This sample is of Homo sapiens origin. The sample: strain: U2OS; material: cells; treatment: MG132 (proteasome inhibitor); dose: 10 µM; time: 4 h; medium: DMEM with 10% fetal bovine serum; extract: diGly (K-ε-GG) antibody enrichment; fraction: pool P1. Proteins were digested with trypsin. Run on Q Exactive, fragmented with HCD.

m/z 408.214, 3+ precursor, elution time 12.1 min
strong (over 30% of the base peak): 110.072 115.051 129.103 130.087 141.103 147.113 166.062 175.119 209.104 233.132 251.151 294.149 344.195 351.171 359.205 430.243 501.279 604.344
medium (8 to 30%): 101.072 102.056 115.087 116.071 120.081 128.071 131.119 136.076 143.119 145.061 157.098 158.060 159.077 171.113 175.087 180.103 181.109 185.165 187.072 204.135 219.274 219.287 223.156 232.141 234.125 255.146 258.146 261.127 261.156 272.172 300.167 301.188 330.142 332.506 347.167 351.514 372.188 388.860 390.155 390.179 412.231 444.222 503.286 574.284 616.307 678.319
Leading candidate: LHGGK(+114.04)DAASPR
Estimated confidence: almost certain, 99%
Other possibilities: n/a
Chemical formula: C50H83N19O17
From protein: DNA topoisomerase 2-beta (TOP2B, Q02880)
Taxon: Homo sapiens
Precursor neutral mass: 1221.620 Da
Residues whose order the peaks leave open: L1-H2, G3-K5
Fragment assignments: imm(H) (110.072), y4 (430.243), b2 (251.151), y3 (359.205), y5 (501.279), y1 (175.119), y6 (616.307), a2 (223.156), y2 (272.172), y2-NH3 (255.146), y4-H2O (412.231)